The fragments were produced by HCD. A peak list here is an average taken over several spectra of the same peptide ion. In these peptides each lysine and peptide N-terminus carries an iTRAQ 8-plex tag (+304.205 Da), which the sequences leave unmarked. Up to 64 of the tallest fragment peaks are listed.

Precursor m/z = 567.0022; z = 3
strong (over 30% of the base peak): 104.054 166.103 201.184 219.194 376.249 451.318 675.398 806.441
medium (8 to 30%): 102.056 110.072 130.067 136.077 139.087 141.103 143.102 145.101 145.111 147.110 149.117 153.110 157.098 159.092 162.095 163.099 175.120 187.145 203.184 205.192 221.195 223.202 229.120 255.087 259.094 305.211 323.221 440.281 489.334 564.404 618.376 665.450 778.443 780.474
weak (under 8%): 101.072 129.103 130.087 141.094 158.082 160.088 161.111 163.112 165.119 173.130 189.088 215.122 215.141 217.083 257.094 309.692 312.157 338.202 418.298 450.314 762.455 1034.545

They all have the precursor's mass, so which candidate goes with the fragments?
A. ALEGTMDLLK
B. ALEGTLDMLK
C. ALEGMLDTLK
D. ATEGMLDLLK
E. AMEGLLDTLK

C, that is, ALEGMLDTLK.

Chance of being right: 99%
Fragment assignments: imm(E) = 102.056, imm(M) = 104.054, cleaved tag = 305.211, b1 = 376.249, y1 = 451.318, b2 = 489.334, y2 = 564.404, b3 = 618.376, y3 = 665.450, b4 = 675.398, y4-H2O = 762.455, a5 = 778.443, y4 = 780.474, b5 = 806.441, b7 = 1034.545